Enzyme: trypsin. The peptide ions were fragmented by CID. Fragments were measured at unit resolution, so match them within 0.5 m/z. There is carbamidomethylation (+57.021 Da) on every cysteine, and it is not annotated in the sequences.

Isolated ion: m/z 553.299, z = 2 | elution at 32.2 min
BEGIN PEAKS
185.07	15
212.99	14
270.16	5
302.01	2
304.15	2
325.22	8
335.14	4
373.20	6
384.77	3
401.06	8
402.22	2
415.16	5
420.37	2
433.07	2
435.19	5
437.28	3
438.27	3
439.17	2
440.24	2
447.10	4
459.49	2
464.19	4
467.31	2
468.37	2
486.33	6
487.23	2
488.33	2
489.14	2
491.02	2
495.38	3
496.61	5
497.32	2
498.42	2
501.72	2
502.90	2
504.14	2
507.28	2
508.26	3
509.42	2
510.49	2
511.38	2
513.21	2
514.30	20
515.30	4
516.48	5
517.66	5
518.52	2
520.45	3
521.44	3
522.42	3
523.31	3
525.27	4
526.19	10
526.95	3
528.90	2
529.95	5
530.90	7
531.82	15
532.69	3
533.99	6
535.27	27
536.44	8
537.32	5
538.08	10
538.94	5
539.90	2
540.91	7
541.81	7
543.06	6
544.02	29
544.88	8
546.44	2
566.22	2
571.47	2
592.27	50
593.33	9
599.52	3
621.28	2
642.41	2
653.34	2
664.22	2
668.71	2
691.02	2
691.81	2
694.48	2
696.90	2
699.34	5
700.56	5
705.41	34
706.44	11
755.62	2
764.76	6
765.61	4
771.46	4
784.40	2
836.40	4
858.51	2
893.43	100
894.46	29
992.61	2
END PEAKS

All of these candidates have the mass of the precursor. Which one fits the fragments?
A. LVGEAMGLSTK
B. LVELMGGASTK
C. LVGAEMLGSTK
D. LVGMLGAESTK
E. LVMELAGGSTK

The answer is D, LVGMLGAESTK. b and y ion matches: 10 for A, 11 for B, 11 for C, 18 for D and 9 for E.

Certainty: confident, 99%
Labelled peaks: 185.07 (a2+), 212.99 (b2+), 270.16 (b3+), 335.14 (y3+), 373.20 (a4+), 401.06 (b4+), 402.22 (b4+ 13C), 464.19 (y4+), 486.33 (a5+), 514.30 (b5+), 515.30 (b5+ 13C), 535.27 (y5+), 536.44 (y5+ 13C), 592.27 (y6+), 593.33 (y6+ 13C), 642.41 (b7+), 705.41 (y7+), 706.44 (y7+ 13C), 771.46 (b8+), 836.40 (y8+), 858.51 (b9+), 893.43 (y9+), 894.46 (y9+ 13C)